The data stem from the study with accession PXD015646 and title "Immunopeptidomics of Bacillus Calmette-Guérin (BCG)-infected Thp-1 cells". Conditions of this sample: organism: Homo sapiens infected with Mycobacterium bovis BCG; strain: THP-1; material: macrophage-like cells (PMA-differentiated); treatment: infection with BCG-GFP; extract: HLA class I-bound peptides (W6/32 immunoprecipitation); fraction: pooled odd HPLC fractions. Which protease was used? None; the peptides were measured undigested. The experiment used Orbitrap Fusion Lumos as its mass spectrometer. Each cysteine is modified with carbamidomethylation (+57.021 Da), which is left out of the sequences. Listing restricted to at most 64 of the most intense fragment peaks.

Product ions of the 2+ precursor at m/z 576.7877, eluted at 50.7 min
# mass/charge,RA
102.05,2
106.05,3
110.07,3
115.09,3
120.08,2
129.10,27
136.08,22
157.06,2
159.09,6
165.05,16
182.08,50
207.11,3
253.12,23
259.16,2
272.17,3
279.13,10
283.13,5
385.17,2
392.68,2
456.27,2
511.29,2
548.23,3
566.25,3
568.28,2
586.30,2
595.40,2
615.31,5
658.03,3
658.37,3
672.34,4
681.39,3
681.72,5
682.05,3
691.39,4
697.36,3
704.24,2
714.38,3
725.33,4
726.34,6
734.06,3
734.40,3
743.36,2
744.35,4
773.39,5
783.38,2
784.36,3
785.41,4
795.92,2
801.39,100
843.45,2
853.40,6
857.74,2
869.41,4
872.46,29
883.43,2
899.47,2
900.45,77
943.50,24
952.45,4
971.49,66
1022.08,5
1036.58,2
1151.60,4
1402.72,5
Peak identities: 801.39 b6; 900.45 b7; 971.49 b8; 182.08 y1; 872.46 a7; 943.50 a8; 253.12 y2; 136.08 Y immonium; 159.09 W immonium; 853.40 y7; 773.39 a6; 672.34 b5; 272.17 a2; 784.36 b6-NH3; 392.68 b6-NH3++; 883.43 b7-NH3; 456.27 b3; 783.38 b6-H2O; 102.05 E immonium
Putative peptide: WIRSEEVAY
Match probability: 99%
PTMs: none | Calculated mass: 1151.5611 Da | Precursor error: -0.2 ppm | Matched intensity: 70% | Bond coverage: 6 of 8 | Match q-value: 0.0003 | Precursor neutral mass: 1151.561 Da | Order taken from the database: W1-I2, S4-E5